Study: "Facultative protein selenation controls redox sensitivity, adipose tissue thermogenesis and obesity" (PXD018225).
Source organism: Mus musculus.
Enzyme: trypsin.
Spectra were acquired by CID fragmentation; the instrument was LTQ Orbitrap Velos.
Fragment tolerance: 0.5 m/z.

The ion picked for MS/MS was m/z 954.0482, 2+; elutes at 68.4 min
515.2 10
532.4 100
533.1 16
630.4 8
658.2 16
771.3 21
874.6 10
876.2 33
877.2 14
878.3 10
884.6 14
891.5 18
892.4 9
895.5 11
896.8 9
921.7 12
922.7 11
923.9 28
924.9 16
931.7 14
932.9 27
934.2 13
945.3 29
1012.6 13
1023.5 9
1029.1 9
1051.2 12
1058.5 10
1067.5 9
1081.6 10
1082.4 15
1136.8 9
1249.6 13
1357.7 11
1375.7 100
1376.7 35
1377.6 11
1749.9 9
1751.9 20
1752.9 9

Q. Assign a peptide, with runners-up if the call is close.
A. (tmt)-SC(nem)LLLQFTDK(tmt)R
Confidence in the match: 0.99
Also possible: none in contention

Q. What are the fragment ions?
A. 515.2 = y2-17; 532.4 = y2; 630.4 = a3 or y3-17; 658.2 = b3; 771.3 = b4; 884.6 = b5; 895.5 = y5; 945.3 = parent-18^2; 1012.6 = b6; 1023.5 = y6; 1136.8 = y7; 1249.6 = y8; 1357.7 = b9-18; 1375.7 = b9; 1376.7 = b9 iso1

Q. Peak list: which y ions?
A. y2, y5, y6, y7 and y8.

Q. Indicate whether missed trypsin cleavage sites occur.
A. Cleavage did not occur after K10; the total is 1.

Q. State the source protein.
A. Ras-related protein Rab-2A (Rab2a, P53994), residues 20 to 30 (other genes whose proteins hold it: 1).